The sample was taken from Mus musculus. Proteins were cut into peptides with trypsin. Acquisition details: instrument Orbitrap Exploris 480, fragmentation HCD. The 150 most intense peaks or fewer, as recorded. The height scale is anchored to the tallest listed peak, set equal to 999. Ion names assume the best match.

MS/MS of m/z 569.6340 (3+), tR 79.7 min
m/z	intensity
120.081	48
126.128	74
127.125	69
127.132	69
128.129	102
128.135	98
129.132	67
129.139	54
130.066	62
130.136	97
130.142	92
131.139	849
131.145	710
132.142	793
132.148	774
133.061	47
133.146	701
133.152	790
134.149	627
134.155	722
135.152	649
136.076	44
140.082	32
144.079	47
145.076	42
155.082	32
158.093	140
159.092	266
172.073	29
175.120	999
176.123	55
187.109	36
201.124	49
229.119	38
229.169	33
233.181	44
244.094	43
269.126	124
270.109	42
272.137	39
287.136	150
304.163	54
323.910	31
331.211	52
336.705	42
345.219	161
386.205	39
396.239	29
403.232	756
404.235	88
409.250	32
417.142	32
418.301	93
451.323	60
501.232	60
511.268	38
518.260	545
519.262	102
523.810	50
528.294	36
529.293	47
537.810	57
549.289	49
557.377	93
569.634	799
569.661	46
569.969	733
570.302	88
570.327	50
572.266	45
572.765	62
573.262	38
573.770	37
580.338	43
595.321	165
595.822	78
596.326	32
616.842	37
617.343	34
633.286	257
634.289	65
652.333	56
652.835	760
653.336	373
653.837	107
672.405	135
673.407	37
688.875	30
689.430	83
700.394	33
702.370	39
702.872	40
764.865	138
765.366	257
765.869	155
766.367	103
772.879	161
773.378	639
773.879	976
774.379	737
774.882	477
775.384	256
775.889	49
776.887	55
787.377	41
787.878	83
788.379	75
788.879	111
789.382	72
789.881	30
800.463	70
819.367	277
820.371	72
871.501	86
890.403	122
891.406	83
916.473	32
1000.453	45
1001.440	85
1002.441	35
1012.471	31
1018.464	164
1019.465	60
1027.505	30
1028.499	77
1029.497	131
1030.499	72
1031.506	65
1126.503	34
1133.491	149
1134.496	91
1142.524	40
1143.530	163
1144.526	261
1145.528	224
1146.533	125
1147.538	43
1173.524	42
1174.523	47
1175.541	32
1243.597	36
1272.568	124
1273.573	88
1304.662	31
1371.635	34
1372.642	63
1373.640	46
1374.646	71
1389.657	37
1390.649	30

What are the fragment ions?
* 126.13 = reporter
* 127.13 = reporter
* 127.13 = reporter
* 128.13 = reporter
* 128.14 = reporter
* 129.13 = reporter
* 129.14 = reporter
* 130.14 = reporter
* 130.14 = reporter
* 131.14 = reporter
* 131.15 = reporter
* 132.14 = reporter
* 132.15 = reporter
* 133.15 = reporter
* 133.15 = reporter
* 134.15 = reporter
* 134.16 = reporter
* 135.15 = reporter
* 158.09 = y1-NH3
* 159.09 = immonium W
* 175.12 = y1
* 176.12 = y1 isotope
* 201.12 = internal-VE-CO
* 229.12 = internal-VE
* 244.09 = internal-DQ
* 272.14 = internal-RD
* 287.14 = y2-NH3
* 304.16 = y2
* 336.71 = b3-NH3++
* 345.22 = b3++
* 386.21 = y3-NH3
* 403.23 = y3
* 404.24 = y3 isotope
* 409.25 = b4++
* 417.14 = internal-WDD
* 418.30 = b1
* 501.23 = y4-NH3
* 518.26 = y4
* 519.26 = y4 isotope
* 529.29 = b6-NH3++
* 537.81 = b6++
* 557.38 = b2-NH3
* 569.63 = precursor+++
* 569.97 = precursor+++ isotope
* 570.30 = precursor+++ 2nd isotope
* 595.32 = b7++
* 595.82 = b7++ isotope
* 596.33 = b7++ 2nd isotope
* 633.29 = y5
* 634.29 = y5 isotope
* 652.84 = b8++
* 653.34 = b8++ isotope
* 653.84 = b8++ 2nd isotope
* 672.41 = b3-NH3
* 673.41 = b3-NH3 isotope
* 689.43 = b3
* 702.37 = b9++
* 702.87 = b9++ isotope
* 800.46 = b4-NH3
* 819.37 = y6
* 820.37 = y6 isotope
* 871.50 = b5-NH3
* 890.40 = y7
* 891.41 = y7 isotope
* 1000.45 = y8-H2O
* 1001.44 = y8-NH3
* 1002.44 = y8-NH3 isotope
* 1018.46 = y8
* 1019.47 = y8 isotope
* 1133.49 = y9
* 1134.50 = y9 isotope
* 1272.57 = y10-NH3
* 1273.57 = y10-NH3 isotope
* 1304.66 = b8

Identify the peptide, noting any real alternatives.
1. [TMTpro]-IRDQAWDDVER: confident

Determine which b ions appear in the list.
b1, b3, b4, b6, b7, b8 and b9.

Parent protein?
U3 small nucleolar ribonucleoprotein protein MPP10 (Mphosph10, Q810V0), residues 434 to 444.

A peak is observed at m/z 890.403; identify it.
At m/z 890.403 the ion is y7, which denotes the last 7 residues (AWDDVER), charge 1+.

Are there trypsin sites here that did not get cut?
1 in total, after R2.